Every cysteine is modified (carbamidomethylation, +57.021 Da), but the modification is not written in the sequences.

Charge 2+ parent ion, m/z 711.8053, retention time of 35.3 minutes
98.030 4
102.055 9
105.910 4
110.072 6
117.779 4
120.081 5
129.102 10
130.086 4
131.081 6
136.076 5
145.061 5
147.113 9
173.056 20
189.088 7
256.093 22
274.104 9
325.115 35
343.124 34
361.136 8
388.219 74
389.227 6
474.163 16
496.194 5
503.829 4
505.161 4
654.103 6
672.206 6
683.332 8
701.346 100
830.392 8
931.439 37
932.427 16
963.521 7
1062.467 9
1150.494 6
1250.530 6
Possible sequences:
1) [Carbamyl]-ETSMTEPSEPGSK: near certain, 99%
Modifications: carbamylation on the N-terminus
Error: -1.4 ppm
Bond coverage: 8 of 12
Neutral mass: 1421.596 Da
Residues whose order the peaks leave open: P7-E9, P10-S12
Assigned peaks:
102.055: imm(E)
129.102: y1-18
130.086: y1-17
145.061: a1
147.113: y1
173.056: b1
189.088: internal TS
256.093: b2-18
274.104: b2
343.124: b3-18
361.136: b3
388.219: y4
474.163: b4-18
683.332: y7-18
701.346: y7
830.392: y8
931.439: y9
1062.467: y10

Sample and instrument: Biological source: Homo sapiens. Sample details: strain: U2OS; treatment: hydroxyurea; time: 2 h; extract: His10-SUMO-2 conjugate purification (denaturing). Peptides were generated by digestion with trypsin. Fragmentation was carried out by HCD.